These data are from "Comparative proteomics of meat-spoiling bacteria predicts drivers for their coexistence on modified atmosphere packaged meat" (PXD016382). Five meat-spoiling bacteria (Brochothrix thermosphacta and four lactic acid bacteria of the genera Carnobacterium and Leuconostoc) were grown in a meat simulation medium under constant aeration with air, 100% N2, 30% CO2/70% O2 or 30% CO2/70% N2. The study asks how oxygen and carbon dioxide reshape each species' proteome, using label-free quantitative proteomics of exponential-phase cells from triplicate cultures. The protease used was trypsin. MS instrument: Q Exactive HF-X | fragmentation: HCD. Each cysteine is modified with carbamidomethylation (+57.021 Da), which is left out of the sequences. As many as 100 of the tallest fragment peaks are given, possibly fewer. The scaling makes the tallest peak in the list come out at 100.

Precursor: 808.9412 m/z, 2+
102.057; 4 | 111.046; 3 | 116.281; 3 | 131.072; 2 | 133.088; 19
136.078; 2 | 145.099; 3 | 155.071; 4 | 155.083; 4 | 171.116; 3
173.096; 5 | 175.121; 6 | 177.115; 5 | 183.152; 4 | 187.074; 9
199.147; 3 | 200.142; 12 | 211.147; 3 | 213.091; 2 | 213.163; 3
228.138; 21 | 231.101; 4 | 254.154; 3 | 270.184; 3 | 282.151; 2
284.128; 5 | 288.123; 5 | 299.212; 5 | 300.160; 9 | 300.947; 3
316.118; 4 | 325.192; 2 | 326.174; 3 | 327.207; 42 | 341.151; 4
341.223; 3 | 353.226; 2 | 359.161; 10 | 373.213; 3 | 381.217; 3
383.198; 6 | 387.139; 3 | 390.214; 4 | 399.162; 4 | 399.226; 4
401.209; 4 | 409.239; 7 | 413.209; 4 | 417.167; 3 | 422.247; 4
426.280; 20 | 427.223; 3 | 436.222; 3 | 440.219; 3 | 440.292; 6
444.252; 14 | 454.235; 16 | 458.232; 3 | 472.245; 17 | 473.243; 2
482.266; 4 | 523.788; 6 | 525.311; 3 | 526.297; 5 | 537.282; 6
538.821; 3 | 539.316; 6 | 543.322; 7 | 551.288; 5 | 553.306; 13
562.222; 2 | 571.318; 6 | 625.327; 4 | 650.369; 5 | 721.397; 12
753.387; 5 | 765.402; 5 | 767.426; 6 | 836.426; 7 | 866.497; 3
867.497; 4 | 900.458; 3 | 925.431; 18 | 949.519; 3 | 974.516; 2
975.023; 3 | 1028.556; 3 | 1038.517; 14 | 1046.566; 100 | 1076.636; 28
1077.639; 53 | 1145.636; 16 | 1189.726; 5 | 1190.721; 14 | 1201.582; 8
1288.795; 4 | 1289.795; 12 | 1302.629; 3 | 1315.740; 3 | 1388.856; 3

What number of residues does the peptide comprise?
It has 15 residues.

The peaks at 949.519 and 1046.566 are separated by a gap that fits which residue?
It works out to 97.047, which fits proline (P) (residue mass 97.053).

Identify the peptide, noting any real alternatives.
ATEGLVPIDGLEQFK 0.99

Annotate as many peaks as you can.
y3 at 422.247, y4 at 551.288, y6 at 721.397, y7 at 836.426, y8 at 949.519, y9 at 1046.566, y9^2+ at 523.788, y10 at 1145.636, y12 at 1315.740, b2 at 173.096, b4 at 359.161, b5 at 472.245, b6 at 571.318, y9-H2O at 1028.556, b2-H2O at 155.083, b3-H2O at 284.128, b4-H2O at 341.151, b5-H2O at 454.235, b6-H2O at 553.306, b7-H2O at 650.369, a2 at 145.099, a5 at 444.252, a6 at 543.322, int(GLV) at 270.184, int(EGL-H2O) at 282.151, int(TEG) at 288.123, int(EGL) at 300.160, int(PID) at 326.174, int(PIDG) at 383.198, int(EGLV) at 399.226, int(TEGL) at 401.209, int(PIDGLE) at 625.327, immonium E at 102.057
Probable co-eluting peptide: NLVVLPIVGSTIPHR/2 at m/z 808.00, with y1 at 175.121, b2 at 228.138, b3 at 327.207, y3 at 409.239, b4 at 426.280, y7 at 767.426, y8 at 866.497, y10 at 1076.636, y11 at 1189.726, y12 at 1288.795